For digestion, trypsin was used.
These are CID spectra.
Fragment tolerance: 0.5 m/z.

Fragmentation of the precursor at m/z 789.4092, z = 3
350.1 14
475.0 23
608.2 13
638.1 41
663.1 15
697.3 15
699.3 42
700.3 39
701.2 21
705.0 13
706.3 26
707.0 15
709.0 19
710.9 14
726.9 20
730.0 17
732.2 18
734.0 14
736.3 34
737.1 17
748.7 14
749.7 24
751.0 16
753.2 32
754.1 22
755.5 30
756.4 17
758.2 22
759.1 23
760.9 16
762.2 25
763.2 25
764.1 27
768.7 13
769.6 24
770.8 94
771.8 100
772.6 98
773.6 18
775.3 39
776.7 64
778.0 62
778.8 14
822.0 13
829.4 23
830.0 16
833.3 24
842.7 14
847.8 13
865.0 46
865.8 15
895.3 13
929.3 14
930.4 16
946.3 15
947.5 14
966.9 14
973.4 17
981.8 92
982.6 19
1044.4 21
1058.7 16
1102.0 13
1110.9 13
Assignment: YDPVLQAVVTVTEELAYEQAK
Estimated probability: 75%
Fragment annotation:
m/z 865.0: b_16²⁺
m/z 699.3: b_13-H2O²⁺ or b_6-NH3
m/z 638.1: y_5
m/z 475.0: y_4 or b_4
m/z 829.4: b_15²⁺
m/z 1044.4: y_19²⁺
m/z 946.3: y_17²⁺ or b_17²⁺